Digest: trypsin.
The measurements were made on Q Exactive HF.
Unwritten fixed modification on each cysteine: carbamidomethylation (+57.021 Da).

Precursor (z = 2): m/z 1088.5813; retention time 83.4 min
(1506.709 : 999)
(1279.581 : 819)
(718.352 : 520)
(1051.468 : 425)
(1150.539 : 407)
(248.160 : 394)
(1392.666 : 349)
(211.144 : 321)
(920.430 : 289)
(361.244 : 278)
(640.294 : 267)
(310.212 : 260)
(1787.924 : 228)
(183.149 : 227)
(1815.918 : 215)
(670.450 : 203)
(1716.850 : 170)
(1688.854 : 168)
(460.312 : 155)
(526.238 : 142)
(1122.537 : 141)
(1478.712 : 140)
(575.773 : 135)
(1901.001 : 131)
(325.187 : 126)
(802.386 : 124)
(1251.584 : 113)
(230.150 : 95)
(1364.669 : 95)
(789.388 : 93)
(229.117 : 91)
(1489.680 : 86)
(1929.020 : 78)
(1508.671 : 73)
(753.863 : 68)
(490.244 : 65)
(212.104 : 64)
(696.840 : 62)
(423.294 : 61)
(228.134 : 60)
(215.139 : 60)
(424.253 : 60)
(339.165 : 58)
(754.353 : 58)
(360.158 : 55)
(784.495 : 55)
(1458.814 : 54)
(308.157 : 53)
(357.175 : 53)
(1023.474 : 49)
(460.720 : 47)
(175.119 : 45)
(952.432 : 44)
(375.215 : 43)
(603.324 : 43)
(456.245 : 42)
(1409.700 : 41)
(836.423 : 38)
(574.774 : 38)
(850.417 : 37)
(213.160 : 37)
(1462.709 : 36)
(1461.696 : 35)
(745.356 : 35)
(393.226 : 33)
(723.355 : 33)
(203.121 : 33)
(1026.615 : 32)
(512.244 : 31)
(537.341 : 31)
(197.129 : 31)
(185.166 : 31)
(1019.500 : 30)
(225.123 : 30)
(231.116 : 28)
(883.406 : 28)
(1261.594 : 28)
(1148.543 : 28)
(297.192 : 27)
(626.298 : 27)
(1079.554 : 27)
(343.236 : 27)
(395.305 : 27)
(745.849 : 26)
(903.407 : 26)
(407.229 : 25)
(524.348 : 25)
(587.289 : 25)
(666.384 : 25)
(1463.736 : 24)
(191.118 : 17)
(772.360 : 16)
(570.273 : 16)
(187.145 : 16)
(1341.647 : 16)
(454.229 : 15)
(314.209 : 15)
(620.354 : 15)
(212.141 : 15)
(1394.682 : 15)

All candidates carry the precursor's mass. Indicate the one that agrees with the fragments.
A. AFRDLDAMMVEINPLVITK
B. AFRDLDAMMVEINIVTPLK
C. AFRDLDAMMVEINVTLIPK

A

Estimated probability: 0.99
Explained peaks: [(183.149, "PL-CO internal"), (185.166, "LV-CO internal"), (187.145, "IT-CO internal"), (191.118, "a2"), (197.129, "IT-H2O internal"), (203.121, "MV-CO internal"), (211.144, "PL internal"), (212.104, "NP internal"), (213.160, "LV internal"), (215.139, "IT internal"), (228.134, "IN internal"), (229.117, "DL internal"), (230.150, "y2-H2O"), (231.116, "MV internal"), (248.160, "y2"), (310.212, "PLV internal"), (314.209, "VIT internal"), (325.187, "INP internal"), (339.165, "EIN-H2O internal"), (343.236, "y3-H2O"), (357.175, "EIN internal"), (360.158, "MVE internal"), (361.244, "y3"), (375.215, "b3"), (423.294, "PLVI internal"), (424.253, "NPLV internal"), (454.229, "EINP internal"), (456.245, "VEIN internal"), (460.312, "y4"), (490.244, "b4"), (524.348, "PLVIT internal"), (526.238, "b9(2+)"), (575.773, "b10(2+)"), (603.324, "b5"), (620.354, "y11-NH3(2+)"), (640.294, "b11(2+)"), (670.450, "y6"), (696.840, "b12(2+)"), (718.352, "b6"), (753.863, "b13(2+)"), (772.360, "b7-NH3"), (784.495, "y7"), (789.388, "b7"), (802.386, "b14(2+)"), (850.417, "b15-NH3(2+)"), (903.407, "b8-NH3"), (920.430, "b8"), (1023.474, "a9"), (1026.615, "y9"), (1051.468, "b9"), (1122.537, "a10"), (1150.539, "b10"), (1251.584, "a11"), (1279.581, "b11"), (1364.669, "a12"), (1392.666, "b12"), (1458.814, "y13"), (1478.712, "a13"), (1489.680, "b13-NH3"), (1506.709, "b13"), (1688.854, "a15"), (1716.850, "b15"), (1787.924, "a16"), (1815.918, "b16")]